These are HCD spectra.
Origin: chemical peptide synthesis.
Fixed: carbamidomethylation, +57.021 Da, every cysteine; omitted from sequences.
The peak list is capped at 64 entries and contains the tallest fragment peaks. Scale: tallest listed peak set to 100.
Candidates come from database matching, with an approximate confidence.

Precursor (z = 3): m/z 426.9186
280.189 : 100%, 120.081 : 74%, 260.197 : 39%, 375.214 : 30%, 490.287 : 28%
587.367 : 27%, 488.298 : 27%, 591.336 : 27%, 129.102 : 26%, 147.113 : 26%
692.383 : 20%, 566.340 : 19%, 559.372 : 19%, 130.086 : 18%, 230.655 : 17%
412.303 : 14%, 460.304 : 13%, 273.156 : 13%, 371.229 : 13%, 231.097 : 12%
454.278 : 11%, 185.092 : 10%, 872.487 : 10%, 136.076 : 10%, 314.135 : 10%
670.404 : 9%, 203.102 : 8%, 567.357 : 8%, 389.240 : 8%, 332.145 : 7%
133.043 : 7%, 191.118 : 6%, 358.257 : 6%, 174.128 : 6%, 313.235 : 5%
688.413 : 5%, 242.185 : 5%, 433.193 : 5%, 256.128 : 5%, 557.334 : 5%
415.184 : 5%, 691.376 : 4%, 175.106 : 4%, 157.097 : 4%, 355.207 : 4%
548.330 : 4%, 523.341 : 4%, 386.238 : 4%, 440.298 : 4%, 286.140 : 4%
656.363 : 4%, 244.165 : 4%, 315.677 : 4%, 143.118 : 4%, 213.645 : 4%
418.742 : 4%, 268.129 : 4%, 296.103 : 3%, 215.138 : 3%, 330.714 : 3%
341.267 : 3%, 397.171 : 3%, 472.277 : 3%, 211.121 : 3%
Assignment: FARLVTTTELK
Posterior probability: 0.99
Alternatives: nothing close
Explained intensity: 63%; Cleavages seen: 9 of 10; Observed mass: 1277.734 Da
Marked peaks: 120.08 imm(F); 260.20 y2; 375.21 b3; 490.29 y4; 587.37 b5; 488.30 b4; 591.34 y5; 129.10 y1-H2O; 147.11 y1; 692.38 y6; 566.34 y10 2+; 559.37 a5; 130.09 y1-NH3; 460.30 a4; 371.23 y3-H2O; 231.10 int. TE; 185.09 int. TT-H2O; 314.14 int. TTE-H2O; 670.40 b6-H2O; 203.10 int. TT; 389.24 y3; 332.15 int. TTE; 191.12 a2; 688.41 b6; 242.19 y2-H2O; 433.19 int. TTTE; 557.33 y10-H2O 2+; 440.30 int. ARLV; 472.28 y4-H2O